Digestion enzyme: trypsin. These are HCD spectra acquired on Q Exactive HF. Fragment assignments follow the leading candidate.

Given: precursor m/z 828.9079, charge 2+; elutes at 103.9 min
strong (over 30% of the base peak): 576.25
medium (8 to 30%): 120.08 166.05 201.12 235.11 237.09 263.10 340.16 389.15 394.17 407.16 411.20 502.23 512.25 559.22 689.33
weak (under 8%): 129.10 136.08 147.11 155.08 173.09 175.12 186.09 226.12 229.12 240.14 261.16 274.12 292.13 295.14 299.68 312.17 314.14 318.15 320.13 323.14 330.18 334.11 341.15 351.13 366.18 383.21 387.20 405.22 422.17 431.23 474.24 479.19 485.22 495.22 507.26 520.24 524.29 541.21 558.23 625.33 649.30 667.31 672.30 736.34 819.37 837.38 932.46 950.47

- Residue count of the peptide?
  Residue count: 16.

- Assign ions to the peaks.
  y6 576.25; y1 166.05; y6-64 512.25; b4-18 389.15; PGANA internal 411.20; immonium F 120.08; y2 237.09; y6-17 559.22; y7 689.33; PGAN internal 340.16; b5-18 502.23; b2 263.10; SI internal 201.12; a2 235.11; b4 407.16; y3 351.13; b5 520.24; b3 320.13; PGA internal 226.12; y7-64 625.33; y7-17 672.30; b6 667.31; y2-64 173.09; b9-18 950.47; b6-18 649.30; PG internal 155.08; b8-18 837.38; AN internal 186.09; FGSI internal 405.22; y3-17 334.11; a3 292.13; y5 479.19; IF internal 261.16

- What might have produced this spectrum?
  DFGSIFSTLLPGANAM[Oxidation] (0.99)

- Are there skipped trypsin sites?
  Zero.

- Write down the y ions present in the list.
  y1, y2, y3, y5, y6 and y7.

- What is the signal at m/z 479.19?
  It is y5 at m/z 479.19: the last 5 residues (GANAM), charge 1+.